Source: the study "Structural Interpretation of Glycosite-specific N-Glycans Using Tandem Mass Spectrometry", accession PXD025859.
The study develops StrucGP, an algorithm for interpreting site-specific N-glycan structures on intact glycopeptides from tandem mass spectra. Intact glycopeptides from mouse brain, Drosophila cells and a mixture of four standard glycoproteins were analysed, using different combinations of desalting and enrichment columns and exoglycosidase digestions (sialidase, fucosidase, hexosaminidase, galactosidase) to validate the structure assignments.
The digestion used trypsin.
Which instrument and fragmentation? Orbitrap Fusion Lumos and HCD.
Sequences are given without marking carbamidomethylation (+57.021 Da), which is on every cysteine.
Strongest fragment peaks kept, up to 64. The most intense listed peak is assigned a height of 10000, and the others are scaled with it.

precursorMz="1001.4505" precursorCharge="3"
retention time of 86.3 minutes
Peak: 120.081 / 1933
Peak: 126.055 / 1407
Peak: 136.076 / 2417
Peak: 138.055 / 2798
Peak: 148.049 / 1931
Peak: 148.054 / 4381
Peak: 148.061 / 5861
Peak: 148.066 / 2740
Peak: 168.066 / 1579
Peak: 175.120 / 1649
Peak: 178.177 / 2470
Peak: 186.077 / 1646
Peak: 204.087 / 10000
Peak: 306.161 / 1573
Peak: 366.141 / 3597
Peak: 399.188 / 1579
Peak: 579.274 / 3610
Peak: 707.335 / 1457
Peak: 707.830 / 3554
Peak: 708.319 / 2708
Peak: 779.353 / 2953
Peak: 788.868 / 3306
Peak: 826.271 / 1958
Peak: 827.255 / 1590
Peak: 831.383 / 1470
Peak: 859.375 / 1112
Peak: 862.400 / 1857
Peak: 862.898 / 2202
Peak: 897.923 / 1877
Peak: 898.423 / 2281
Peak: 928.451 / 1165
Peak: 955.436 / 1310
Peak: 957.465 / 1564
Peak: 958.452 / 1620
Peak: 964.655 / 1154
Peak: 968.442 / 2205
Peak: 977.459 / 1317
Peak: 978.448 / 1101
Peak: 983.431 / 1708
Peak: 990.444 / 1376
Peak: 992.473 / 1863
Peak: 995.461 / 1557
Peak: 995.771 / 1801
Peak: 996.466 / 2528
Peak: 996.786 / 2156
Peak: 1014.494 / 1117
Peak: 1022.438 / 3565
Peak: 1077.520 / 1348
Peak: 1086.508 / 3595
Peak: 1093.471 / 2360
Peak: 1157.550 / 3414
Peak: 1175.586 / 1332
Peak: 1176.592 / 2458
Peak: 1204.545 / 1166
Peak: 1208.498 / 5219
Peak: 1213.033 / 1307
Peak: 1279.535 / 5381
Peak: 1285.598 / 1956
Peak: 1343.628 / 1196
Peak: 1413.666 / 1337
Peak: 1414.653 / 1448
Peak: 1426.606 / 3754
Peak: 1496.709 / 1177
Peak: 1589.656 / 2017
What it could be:
#1 RQDLEDSLQ[Deamidated]AQQYFADANEAQ[Deamidated]SWMR: uncertain
#2 RQ[Deamidated]DLEDSLQAQQYFADANEAQ[Deamidated]SWMR: uncertain
Localization is not certain.
From protein: Spectrin alpha chain, non-erythrocytic 1 (SPTAN1, P07751) | Residues: 883-907 | Species: Gallus gallus | Neutral mass: 3001.330 Da
Fragment ions, taking the likeliest candidate: y1 175.120 | y2 306.161 | y4 579.274 | y5 708.319 | y6 779.353 | y8 1022.438 | y9 1093.471 | y10 1208.498 | y11 1279.535 | y12 1426.606 | y13 1589.656 | y14++ 859.375 | b8 957.465 | b9 1086.508 | b10 1157.550 | b11 1285.598 | b12 1413.666 | b12++ 707.335 | b13++ 788.868 | b14++ 862.400 | b15++ 897.923 | b16++ 955.436 | precursor-NH3+++ 995.771 | imm(F) 120.081 | imm(Y) 136.076 | b14++ 13C 862.898 | b15++ 13C 898.423